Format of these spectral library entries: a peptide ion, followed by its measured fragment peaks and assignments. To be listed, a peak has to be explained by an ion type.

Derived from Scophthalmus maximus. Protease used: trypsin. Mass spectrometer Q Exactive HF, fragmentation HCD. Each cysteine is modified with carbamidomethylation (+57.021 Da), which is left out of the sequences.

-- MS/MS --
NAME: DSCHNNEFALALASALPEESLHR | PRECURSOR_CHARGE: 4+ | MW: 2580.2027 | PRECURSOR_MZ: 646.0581
120.081[342] "Imm-F"
157.133[141] "AL-CO internal"
175.119[56] "y1"
185.128[155] "AL internal"
212.103[112] "ASA-H2O internal"
230.114[68] "ASA internal"
256.167[53] "ALA internal"
312.177[34] "y2"
343.198[88] "ALAS internal"
429.145[83] "b7++"
434.220[305] "y7++"
490.762[58] "y8++"
502.679[86] "b8++"
512.293[35] "y4"
529.685[67] "b9-NH3++"
538.198[127] "b9++"
569.799[78] "y10++"
594.738[68] "b10++"
605.313[140] "y11++"
630.253[58] "b11++"
641.334[75] "y5"
661.855[63] "y12++"
697.375[70] "y13++"
728.243[47] "b6"
770.384[55] "y6"
857.284[175] "b7"
867.432[999] "y7"
980.514[124] "y8"
1004.351[87] "b8"
1051.554[69] "y9"
1075.386[269] "b9"
1138.585[97] "y10"
1188.481[42] "b10"
1209.627[63] "y11"
1259.512[48] "b11"
Reliability: firm, 99%

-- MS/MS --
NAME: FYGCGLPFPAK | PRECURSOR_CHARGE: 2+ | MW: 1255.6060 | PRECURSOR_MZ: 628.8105
120.081[999] "Imm-F"
129.102[235] "y1-H2O"
130.086[105] "y1-NH3"
136.076[561] "Imm-Y"
147.113[151] "y1"
201.123[451] "y2-NH3"
283.145[376] "a2"
311.139[80] "b2"
315.202[249] "y3"
559.327[225] "y5"
729.432[104] "y7"
889.471[76] "y8"
946.481[465] "y9"
1109.537[83] "y10"
Reliability: firm, 99%

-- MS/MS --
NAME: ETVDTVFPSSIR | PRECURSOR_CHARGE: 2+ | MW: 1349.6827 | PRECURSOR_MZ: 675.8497
120.081[143] "Imm-F"
173.129[73] "TV-CO internal"
175.119[148] "y1"
183.113[62] "TV-H2O internal"
185.092[93] "PS internal"
201.124[106] "TV internal"
203.103[91] "a2"
213.087[269] "b2-H2O"
215.103[53] "VD internal"
217.082[84] "DT internal"
231.097[128] "b2"
298.140[97] "TVD-H2O internal"
312.155[160] "b3-H2O"
316.151[91] "TVD internal"
427.181[82] "b4-H2O"
528.228[193] "b5-H2O"
546.241[59] "b5"
559.320[745] "y5"
627.301[80] "b6-H2O"
666.845[56] "p-H2O++"
706.388[999] "y6"
805.457[349] "y7"
906.510[279] "y8"
1003.523[77] "y9-H2O"
1021.530[516] "y9"
1120.595[176] "y10"
Reliability: firm, 99%

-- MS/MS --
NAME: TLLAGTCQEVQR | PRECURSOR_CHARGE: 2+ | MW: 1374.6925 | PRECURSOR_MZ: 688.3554
129.066[31] "AG internal"
157.134[112] "LA-CO internal"
159.076[18] "GT internal"
175.119[134] "y1"
185.129[133] "LA internal"
187.144[815] "a2"
215.139[929] "b2"
230.114[22] "AGT internal"
242.150[29] "LAG internal"
303.178[98] "y2"
310.212[25] "b3-H2O"
328.223[315] "b3"
343.197[33] "LAGT internal"
399.261[57] "b4"
402.246[81] "y3"
410.192[44] "y6++"
460.715[26] "y7++"
480.221[69] "y8-H2O++"
489.227[49] "y8++"
515.740[92] "y9-H2O++"
524.746[69] "y9++"
531.289[84] "y4"
572.281[91] "y10-H2O++"
581.288[153] "y10++"
642.317[18] "y5-NH3"
659.348[124] "y5"
679.351[48] "p-H2O++"
802.351[19] "y6-NH3"
819.378[264] "y6"
920.425[216] "y7"
959.435[77] "y8-H2O"
977.447[999] "y8"
1030.474[75] "y9-H2O"
1048.484[945] "y9"
1143.557[42] "y10-H2O"
1161.568[477] "y10"
Reliability: firm, 99%

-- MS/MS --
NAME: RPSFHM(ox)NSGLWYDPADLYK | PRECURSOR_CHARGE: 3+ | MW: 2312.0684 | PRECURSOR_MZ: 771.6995
110.071[281] "Imm-H"
120.081[274] "Imm-F"
129.102[512] "y1-H2O"
130.086[194] "y1-NH3"
136.076[437] "Imm-Y"
147.113[387] "y1"
159.092[467] "Imm-W"
284.124[237] "DPA internal"
310.176[235] "y2"
423.261[161] "y3"
443.705[172] "b7++"
483.730[254] "y8-H2O++"
487.218[402] "b8++"
506.727[275] "b9-H2O++"
515.729[735] "b9++"
563.268[161] "b10-H2O++"
572.272[636] "b10++"
625.318[236] "b5"
633.317[166] "y10-H2O++"
665.306[161] "b11++"
706.375[999] "y6"
804.362[285] "b13++"
821.405[557] "y7"
984.468[621] "y8"
1143.525[258] "b10"
1170.550[535] "y9"
Reliability: firm, 99%